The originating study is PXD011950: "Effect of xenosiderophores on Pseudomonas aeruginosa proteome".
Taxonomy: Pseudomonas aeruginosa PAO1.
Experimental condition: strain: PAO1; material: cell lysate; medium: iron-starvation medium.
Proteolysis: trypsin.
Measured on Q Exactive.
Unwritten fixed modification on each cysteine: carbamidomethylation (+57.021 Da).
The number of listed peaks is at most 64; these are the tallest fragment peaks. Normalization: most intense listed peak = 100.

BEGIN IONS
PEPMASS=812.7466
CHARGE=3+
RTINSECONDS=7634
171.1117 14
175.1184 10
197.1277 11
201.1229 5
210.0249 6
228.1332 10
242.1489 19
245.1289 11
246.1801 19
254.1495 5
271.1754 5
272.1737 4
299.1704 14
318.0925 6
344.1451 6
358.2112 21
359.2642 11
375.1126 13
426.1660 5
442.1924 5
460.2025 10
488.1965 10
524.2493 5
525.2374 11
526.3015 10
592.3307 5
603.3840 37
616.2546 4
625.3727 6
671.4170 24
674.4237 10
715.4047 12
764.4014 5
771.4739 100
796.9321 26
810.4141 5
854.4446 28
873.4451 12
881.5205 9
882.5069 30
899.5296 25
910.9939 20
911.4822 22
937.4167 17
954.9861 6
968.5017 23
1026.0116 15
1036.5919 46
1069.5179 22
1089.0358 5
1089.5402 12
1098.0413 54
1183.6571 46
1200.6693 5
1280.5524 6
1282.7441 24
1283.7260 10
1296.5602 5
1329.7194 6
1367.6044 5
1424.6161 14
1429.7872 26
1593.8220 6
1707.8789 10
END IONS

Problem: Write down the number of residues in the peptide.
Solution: 22 residues in total.

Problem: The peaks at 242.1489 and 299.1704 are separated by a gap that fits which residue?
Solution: With a residue mass of 57.0215, glycine (G) matches the gap of 57.0215.

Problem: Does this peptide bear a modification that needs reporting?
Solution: None to report.

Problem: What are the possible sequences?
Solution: AGLGSDDIDYFVFHQPAPFLVK
ID confidence: very high, 99%
Alternative assignments: -

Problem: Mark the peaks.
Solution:
| m/z | ion |
|---|---|
| 246.1801 | y2 |
| 359.2642 | y3 |
| 603.3840 | y5 |
| 674.4237 | y6 |
| 771.4739 | y7 |
| 899.5296 | y8 |
| 1036.5919 | y9 |
| 1183.6571 | y10 |
| 592.3307 | y10++ |
| 1429.7872 | y12 |
| 715.4047 | y12++ |
| 796.9321 | y13++ |
| 1707.8789 | y14 |
| 854.4446 | y14++ |
| 910.9939 | y15++ |
| 968.5017 | y16++ |
| 1026.0116 | y17++ |
| 1069.5179 | y18++ |
| 1098.0413 | y19++ |
| 242.1489 | b3 |
| 299.1704 | b4 |
| 616.2546 | b7 |
| 882.5069 | y8-NH3 |
| 1089.0358 | y19-H2O++ |
| 271.1754 | a4 |
| 171.1117 | int. GL |
| 228.1332 | int. GLG |
| 245.1289 | int. PF |
| 318.0925 | int. SDD |
| 344.1451 | int. DDI |
| 358.2112 | int. PFL |
| 375.1126 | int. GSDD |
| 426.1660 | int. DYF |
| 526.3015 | int. PAPFL |
| 625.3727 | int. PAPFLV |
| 1089.5402 | y19-H2O++ M+1 |

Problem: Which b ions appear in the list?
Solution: b3, b4 and b7.